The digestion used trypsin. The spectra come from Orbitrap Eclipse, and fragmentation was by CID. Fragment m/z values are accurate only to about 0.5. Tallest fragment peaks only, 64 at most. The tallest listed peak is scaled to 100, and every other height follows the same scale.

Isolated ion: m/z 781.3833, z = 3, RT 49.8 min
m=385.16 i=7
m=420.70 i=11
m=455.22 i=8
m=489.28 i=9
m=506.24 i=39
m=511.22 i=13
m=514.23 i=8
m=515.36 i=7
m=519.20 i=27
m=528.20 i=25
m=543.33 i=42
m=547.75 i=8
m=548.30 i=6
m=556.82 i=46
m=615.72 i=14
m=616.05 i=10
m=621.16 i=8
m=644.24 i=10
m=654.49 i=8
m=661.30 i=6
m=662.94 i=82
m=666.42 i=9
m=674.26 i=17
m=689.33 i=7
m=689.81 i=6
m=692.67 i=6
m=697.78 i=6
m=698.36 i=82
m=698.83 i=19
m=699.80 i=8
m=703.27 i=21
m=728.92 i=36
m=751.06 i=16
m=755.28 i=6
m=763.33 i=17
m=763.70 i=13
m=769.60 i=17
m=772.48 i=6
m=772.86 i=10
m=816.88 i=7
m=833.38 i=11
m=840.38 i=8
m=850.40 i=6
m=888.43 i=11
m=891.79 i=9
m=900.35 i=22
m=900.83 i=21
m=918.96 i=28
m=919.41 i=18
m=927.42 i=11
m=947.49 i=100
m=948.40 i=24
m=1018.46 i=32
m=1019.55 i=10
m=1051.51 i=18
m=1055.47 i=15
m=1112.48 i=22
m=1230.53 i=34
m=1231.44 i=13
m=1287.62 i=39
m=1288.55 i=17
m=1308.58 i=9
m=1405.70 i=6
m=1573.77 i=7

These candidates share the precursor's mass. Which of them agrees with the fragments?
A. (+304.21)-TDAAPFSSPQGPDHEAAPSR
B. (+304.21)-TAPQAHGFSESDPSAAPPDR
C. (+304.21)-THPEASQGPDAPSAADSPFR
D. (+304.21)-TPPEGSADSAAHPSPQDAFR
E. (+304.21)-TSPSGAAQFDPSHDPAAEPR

Candidate C, (+304.21)-THPEASQGPDAPSAADSPFR. The b and y ions that match come to 3 for A, 1 for B, 26 for C, 4 for D and 5 for E.

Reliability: 99%
Peak annotations: 947.49 y9+, 698.36 b11++, 662.94 b10++, 556.82 b8++, 543.33 b2+, 1287.62 y13+, 506.24 y4+, 1230.53 y12+, 1018.46 y10+, 918.96 b16++, 528.20 b7++, 948.40 y9+ M+1, 1112.48 b8+, 900.35 y18++, 763.33 y7+, 1288.55 y13+ M+1, 674.26 y6-H2O+, 1055.47 b7+, 615.72 y12++, 1231.44 y12+ M+1, 833.38 y8-NH3+, 927.42 b6+, 420.70 b5++, 644.24 y13++, 1019.55 y10+ M+1, 489.28 y4-NH3+, 621.16 y5+, 840.38 b5+, 385.16 b4++, 689.33 b11-H2O++, 816.88 b14-H2O++, 1573.77 y16+, 850.40 y8+